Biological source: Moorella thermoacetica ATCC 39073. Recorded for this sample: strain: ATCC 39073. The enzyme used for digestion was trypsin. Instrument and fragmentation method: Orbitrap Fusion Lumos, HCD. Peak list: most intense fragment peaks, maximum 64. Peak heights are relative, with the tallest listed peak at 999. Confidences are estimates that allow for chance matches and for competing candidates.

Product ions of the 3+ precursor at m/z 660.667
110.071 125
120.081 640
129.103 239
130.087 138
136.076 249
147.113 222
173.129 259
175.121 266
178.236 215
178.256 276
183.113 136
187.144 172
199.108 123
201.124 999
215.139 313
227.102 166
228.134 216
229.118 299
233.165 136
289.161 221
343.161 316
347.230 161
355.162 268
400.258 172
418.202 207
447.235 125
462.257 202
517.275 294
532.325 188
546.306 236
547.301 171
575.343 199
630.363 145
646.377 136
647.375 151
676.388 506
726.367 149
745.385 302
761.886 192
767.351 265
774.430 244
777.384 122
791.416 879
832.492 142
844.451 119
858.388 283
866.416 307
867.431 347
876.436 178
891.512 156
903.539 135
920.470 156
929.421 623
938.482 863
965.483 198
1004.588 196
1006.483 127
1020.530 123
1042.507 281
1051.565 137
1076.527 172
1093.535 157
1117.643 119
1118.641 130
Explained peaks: y1 = 147.113 | y3 = 347.230 | y4 = 462.257 | y5 = 575.343 | y6 = 676.388 | y7 = 791.416 | y8 = 938.482 | y9 = 1051.565 | y15²⁺ = 876.436 | b2 = 229.118 | b7 = 858.388 | b8 = 929.421 | b9 = 1042.507 | y1-H2O = 129.103 | y1-NH3 = 130.087 | y8-H2O = 920.470 | y9-H2O²⁺ = 517.275 | y15-H2O²⁺ = 867.431 | a2 = 201.124 | int. TL-CO = 187.144 | int. TL = 215.139 | imm(F) = 120.081
Leading candidate: DLQEDKEALFDTLDTVK
Match confidence: very high, 99%
Calculated monoisotopic mass: 1978.9735 Da; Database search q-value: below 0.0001; Neutral mass: 1978.979 Da